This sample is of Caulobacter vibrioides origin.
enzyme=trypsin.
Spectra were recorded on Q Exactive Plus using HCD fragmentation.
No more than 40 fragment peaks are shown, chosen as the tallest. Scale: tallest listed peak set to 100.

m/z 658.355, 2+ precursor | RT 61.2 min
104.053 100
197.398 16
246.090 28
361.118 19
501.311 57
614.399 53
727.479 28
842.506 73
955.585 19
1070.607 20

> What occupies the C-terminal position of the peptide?
R = arginine.

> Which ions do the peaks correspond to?
y5 (501.311); y6 (614.399); y7 (727.479); y8 (842.506); y9 (955.585); y10 (1070.607); b2 (246.090); b3 (361.118); imm M (104.053)

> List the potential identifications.
  MNDLDLIIAAAR, 0.99